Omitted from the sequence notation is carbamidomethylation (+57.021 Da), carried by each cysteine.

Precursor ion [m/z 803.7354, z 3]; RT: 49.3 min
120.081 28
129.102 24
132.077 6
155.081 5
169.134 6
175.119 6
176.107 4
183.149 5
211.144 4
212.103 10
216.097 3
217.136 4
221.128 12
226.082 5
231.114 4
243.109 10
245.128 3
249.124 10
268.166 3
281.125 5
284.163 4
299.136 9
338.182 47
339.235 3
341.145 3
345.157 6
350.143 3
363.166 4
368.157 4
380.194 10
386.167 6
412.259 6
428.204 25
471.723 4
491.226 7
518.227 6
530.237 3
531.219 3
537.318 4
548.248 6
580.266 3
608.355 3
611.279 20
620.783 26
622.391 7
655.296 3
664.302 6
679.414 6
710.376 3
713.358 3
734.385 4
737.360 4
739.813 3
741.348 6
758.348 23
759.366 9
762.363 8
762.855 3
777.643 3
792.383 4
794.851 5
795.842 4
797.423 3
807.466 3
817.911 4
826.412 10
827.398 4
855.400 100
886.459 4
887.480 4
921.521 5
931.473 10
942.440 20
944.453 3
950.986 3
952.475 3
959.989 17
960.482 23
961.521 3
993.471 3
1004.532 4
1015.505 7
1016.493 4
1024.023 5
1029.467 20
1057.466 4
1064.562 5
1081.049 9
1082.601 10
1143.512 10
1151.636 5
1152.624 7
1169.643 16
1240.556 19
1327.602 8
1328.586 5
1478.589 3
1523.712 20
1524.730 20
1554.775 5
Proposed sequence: FTNQGPIKPVSPNSSPFGTDYR
Confidence: confident, 99%
Also possible: none found
Monoisotopic mass: 2408.1761 Da | Mass error: +3.4 ppm | Explained intensity: 73% | Bond coverage: 15 of 21 | Taxon: Mus musculus | Measured neutral mass: 2408.184 Da
Peak identities: imm(F) 120.081, internal-GP 155.081, y1 175.119, internal-PI-CO 183.149, internal-PI 211.144, internal-PN 212.103, internal-TN 216.097, internal-PF-CO 217.136, a2 221.128, b2-H2O 231.114, internal-NQ 243.109, internal-PF 245.128, b2 249.124, internal-GPI 268.166, internal-SPN-H2O 281.125, internal-PVS 284.163, internal-SPN 299.136, y2 338.182, b3-H2O 345.157, b3 363.166, internal-SPNS 386.167, internal-KPVS 412.259, y7++ 428.204, y8++ 471.723, b4 491.226, internal-PFGTD 518.227, b5-H2O 530.237, b5-NH3 531.219, b5 548.248, y5 611.279, y11++ 620.783, internal-PIKPVS 622.391, y12-H2O++ 655.296, y12++ 664.302, b14++ 734.385, b7-NH3 741.348, y6 758.348, y14++ 762.363, b16-NH3++ 817.911, y7 855.400, y17++ 931.473, y8 942.440, y18-H2O++ 950.986, y18++ 959.989, y19-NH3++ 1015.505, y19++ 1024.023, y9 1029.467, y20++ 1081.049, b10 1082.601, y10 1143.512, b11-H2O 1151.636, b11-NH3 1152.624, b11 1169.643, y11 1240.556, y12 1327.602, y14 1523.712, b15 1554.775

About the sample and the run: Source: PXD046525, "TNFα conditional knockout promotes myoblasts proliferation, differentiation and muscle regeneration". The biological material was derived from Mus musculus. Peptides were generated by digestion with trypsin. Acquired on Orbitrap Exploris 480 with HCD.